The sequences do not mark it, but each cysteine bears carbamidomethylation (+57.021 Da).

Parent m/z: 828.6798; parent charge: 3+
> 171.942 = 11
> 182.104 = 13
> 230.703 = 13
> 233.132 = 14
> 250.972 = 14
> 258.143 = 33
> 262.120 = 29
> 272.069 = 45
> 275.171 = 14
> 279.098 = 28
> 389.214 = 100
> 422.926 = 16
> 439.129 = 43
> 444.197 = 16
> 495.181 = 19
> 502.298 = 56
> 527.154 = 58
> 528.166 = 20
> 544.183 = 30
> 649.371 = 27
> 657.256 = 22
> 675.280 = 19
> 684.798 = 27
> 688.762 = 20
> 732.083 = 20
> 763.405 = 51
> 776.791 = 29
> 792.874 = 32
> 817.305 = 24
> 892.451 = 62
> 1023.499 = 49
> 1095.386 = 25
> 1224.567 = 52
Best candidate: QCEGSLCYDFSNMENFLNQK (0.90)
Molecular formula: C104H154N28O37S3
Theoretical neutral mass: 2483.0192 Da
Precursor error: -0.6 ppm
Bonds covered: 9 of 19
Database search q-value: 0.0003
Order not fixed by the main ion series: Q1-L6, C7-F10, S11-N12, Q19-K20
Labelled peaks: [(275.171, "y2+"), (389.214, "y3+"), (502.298, "y4+"), (649.371, "y5+"), (763.405, "y6+"), (892.451, "y7+"), (1023.499, "y8+"), (1224.567, "y10+"), (675.280, "b6+"), (258.143, "y2-NH3+"), (272.069, "b2-NH3+"), (544.183, "b5-H2O+"), (1095.386, "b9-H2O+"), (262.120, "int(NF)"), (279.098, "int(YD)"), (439.129, "int(CYD)")]

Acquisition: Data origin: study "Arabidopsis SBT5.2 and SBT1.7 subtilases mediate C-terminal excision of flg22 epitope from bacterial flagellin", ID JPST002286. Apoplastic fluid or o-chlorophenol-extracted culture medium proteins (or gel pieces) reduced with TCEP, alkylated, Lys-C/trypsin digested, C18 desalted; flagellin digests extracted without trypsin. Nano-LC C18, Q Exactive DDA, HCD top10. Recorded for this sample: organism: Arabidopsis thaliana; strain: Columbia; material: native 2D gel piece of submerged culture medium; genotype: wild type; medium: B5 liquid medium with 1% sucrose; extract: in-gel Lys-C/trypsin digest. For digestion, trypsin was used. Instrument used: Q Exactive. Fragmentation used: HCD.